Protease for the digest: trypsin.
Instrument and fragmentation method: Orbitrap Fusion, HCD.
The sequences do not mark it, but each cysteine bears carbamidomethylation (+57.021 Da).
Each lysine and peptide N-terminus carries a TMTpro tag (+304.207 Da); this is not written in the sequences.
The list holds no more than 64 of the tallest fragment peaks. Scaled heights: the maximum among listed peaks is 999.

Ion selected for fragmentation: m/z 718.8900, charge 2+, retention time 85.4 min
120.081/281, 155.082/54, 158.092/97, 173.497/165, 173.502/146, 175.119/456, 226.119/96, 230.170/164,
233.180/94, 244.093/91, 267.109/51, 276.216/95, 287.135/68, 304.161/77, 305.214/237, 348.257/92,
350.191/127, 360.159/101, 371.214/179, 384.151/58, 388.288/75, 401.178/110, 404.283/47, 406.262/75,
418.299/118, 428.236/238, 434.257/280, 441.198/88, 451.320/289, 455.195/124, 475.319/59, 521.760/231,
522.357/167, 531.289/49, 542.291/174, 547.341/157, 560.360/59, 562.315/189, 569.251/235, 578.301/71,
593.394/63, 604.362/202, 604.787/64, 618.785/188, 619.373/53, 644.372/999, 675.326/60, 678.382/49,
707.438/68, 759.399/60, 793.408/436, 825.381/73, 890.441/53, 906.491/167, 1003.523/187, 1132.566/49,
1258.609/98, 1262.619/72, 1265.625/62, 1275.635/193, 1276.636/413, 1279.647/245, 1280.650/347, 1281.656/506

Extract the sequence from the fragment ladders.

A precursor at m/z 718.8900 with charge 2+ means a neutral mass of 1435.765 Da.

y ladder as read from the C-terminus, with water plus a proton (19.018) as the base:
y1 175.119: +156.101 = R
y2 304.161: +129.042 = E
y4 531.289: +227.128 = a gap that may be A + R, or L/I + N, or Q + V (this step gives no order)
y5 644.372: +113.083 = L/I
y6 759.399: +115.027 = D
y7 890.441: +131.042 = M
y8 1003.523: +113.082 = L/I
End of the y ladder to MH+: 433.25 = E with the terminal +304.21

The b ladder begins at 1.007 (a proton) and is read from the N-terminus:
b1 434.257: +433.250 = E with the terminal +304.21
b2 547.341: +113.084 = L/I
b3 678.382: +131.041 = M
b4 793.408: +115.026 = D
b5 906.491: +113.083 = L/I

Together the steps give ELMDL[gap 227.128]ER, with each open stretch written as its mass. L is written for L/I.

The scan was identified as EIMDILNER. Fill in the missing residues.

LN weighs 227.127, for the gap of 227.128.
Its calculated mass is 1435.767 Da, and the precursor gives 1435.765.

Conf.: confident, 99%
Ions assigned:
- y5, 644.372
- y1, 175.119
- b4, 793.408
- b1, 434.257
- tag ion, 305.214
- y8, 1003.523
- b5, 906.491
- b2, 547.341
- y3-NH3, 401.178
- internal IMD, 360.159
- y1-NH3, 158.092
- y2, 304.161
- a1, 406.262
- y2-NH3, 287.135
- y6, 759.399
- y7, 890.441
- y4, 531.289
- b3, 678.382